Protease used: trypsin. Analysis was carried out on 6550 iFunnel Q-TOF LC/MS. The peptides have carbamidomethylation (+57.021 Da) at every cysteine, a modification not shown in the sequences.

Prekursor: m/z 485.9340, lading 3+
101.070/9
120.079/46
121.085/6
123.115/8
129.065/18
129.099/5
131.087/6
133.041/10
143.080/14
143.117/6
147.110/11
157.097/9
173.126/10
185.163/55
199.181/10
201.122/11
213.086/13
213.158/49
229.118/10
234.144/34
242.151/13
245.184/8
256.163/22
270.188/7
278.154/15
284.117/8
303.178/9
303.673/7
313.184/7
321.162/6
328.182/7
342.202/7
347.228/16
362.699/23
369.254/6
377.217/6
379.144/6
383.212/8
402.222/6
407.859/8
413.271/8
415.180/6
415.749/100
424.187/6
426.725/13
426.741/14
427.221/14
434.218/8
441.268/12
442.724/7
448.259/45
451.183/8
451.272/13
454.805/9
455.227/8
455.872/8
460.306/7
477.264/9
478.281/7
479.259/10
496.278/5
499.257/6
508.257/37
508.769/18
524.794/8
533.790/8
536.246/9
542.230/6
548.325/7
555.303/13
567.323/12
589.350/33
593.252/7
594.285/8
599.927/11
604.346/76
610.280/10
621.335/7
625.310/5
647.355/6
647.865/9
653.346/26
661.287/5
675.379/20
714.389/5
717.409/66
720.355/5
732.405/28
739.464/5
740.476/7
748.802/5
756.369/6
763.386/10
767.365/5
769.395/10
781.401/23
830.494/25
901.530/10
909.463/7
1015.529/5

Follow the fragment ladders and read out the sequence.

The precursor ion at m/z 485.9340 carries charge 3+, so its neutral mass is 1454.780 Da.

y ions, from the C-terminus, starting at water plus a proton (19.018):
y1 147.110: +128.092 = K
y2 278.154: +131.044 = M
y3 377.217: +99.063 = V
y4 448.259: +71.042 = A
y? 604.346: +156.087 = a gap that may be R, or G + V (this step gives no order)
y? 675.379: +71.033 = A
y? 732.405: +57.026 = G
y? 1015.529: +283.124 = a gap that may be P + W (this step gives no order)
Remainder from the last y ion to MH+: 440.26 = an unread stretch

b series, read from the N-terminus, starting from a proton (1.007):
b2 213.158: +212.151 = a gap that may be L/I + V (this step gives no order)
b4 441.268: +228.110 = a gap that may be D + L/I, or E + V, or M + P (this step gives no order)
b6 653.346: +212.078 = a gap that may be D + P (this step gives no order)
b? 781.401: +128.055 = a gap that may be Q, or A + G (this step gives no order)
b? 909.463: +128.062 = a gap that may be Q, or A + G (this step gives no order)

From b 653.346, y 732.405 and the neutral mass: 71.04 = A
From b 909.463, y 604.346 and the neutral mass: 57.01 = G
From b 909.463, y 448.259 and the neutral mass: 99.07 = V

The steps fix (212.151 Da)(228.110 Da)(212.078 Da)AGAGVAVMK, where a mass stands for residues that they leave open.

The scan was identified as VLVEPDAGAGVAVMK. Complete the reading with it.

VL accounts for the 212.151 gap (calc. 212.152).
VE accounts for the 228.110 gap (calc. 228.111).
PD accounts for the 212.078 gap (calc. 212.080).
Peptide mass: 1454.780 Da (calculated).

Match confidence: 0.99
Identified fragments:
y1: 147.110
a2: 185.163
b2: 213.158
y2: 278.154
int(LVE): 342.202
y3: 377.217
y9^2: 402.222
a4: 413.271
b4: 441.268
y4: 448.259
y11-18^2: 499.257
y11^2: 508.257
y6: 604.346
b6: 653.346
y7: 675.379
y8: 732.405
b8-18: 763.386
b8: 781.401
b10: 909.463
y11: 1015.529
Apparently also in the isolation window: AALQELLSK, charge 2, m/z 486.79; its peaks: b2 143.080, y2 234.144, b3 256.163, y3 347.228, y4 460.306, y5 589.350, y6 717.409, y7 830.494, y8 901.530